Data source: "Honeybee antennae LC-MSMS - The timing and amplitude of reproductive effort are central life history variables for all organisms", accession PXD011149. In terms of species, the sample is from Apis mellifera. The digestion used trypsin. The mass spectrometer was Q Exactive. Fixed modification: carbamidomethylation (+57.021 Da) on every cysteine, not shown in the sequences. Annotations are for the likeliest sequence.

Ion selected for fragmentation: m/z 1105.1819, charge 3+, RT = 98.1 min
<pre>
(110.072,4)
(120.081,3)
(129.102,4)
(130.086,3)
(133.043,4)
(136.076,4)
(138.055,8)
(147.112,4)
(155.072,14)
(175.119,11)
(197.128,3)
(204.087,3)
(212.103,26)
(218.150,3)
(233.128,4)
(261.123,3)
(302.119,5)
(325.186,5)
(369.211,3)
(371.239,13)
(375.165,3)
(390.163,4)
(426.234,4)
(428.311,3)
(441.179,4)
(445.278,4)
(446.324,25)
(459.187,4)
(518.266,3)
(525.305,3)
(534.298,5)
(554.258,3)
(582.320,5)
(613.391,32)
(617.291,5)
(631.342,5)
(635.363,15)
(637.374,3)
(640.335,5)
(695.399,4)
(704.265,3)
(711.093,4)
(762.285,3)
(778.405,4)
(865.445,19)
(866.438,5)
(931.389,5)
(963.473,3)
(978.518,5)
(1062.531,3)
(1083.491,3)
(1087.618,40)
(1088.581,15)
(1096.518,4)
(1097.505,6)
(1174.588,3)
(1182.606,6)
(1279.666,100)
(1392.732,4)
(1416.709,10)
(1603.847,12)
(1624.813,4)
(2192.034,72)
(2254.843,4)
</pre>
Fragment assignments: y1 147.112, y2 218.150, y4 445.278, y6 631.342, y7 778.405, y8 865.445, y9 978.518, y11 1182.606, y12 1279.666, y12^2 640.335, y13 1392.732, y15 1603.847, y1-18 129.102, y1-17 130.086, b7-18 762.285, internal LNP 325.186, internal PNY 375.165, internal PYE 390.163, internal PYELN 617.291, internal PGCPYE 704.265, Imm-F 120.081, Imm-C(cam) 133.043, Imm-Y 136.076
Candidates, best first: {"ASSPNYCPGCPYELNPNLPGFISFGEQVAK": 0.90}
Chemical formula: C148H217N37O46S2 | Explained intensity: 35% | Bond coverage: 11 of 29 | Protein: Cysteine proteinase CG12163 isoform X1 (408851, A0A7M7GV42) | Organism: Apis mellifera | Order taken from the database: A1-N15, P16-N17, G20-F21, G25-E26, Q27-V28